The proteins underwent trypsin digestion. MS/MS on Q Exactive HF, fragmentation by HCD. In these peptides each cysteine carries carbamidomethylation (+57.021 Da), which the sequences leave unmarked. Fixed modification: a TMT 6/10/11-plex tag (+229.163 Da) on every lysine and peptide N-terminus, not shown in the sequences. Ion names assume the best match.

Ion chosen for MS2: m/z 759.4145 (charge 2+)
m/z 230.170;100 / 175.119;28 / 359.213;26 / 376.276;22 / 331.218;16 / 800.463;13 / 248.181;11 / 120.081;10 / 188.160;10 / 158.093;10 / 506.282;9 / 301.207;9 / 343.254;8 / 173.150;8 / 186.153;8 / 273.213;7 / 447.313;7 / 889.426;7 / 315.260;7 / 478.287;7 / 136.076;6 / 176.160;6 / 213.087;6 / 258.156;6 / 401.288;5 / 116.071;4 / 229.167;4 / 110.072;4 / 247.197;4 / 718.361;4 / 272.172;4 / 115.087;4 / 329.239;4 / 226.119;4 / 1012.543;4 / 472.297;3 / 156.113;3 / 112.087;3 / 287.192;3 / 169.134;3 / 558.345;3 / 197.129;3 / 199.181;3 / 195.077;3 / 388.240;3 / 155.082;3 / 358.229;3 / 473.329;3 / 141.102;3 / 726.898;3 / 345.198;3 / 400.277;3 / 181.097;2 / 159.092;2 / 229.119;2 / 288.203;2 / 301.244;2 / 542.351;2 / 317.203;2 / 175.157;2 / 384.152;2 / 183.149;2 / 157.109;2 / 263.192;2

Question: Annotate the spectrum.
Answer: y1 +R (175.119) | y2 +L (288.203) | y3 +L (401.288) | y7 (800.463) | y9 +PD (1012.543) | b1 +E (359.213) | b2 +F (506.282) | b4 +PD (718.361) | b6 +GN (889.426) | y1-H2O (157.109) | y1-NH3 (158.093) | a1 (331.218) | a2 (478.287) | int. PDGN (384.152) | immonium R-NH3 (112.087) | immonium F (120.081) | intact tag (230.170)

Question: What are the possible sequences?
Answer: EFPDGNVELLR [confident, 99%]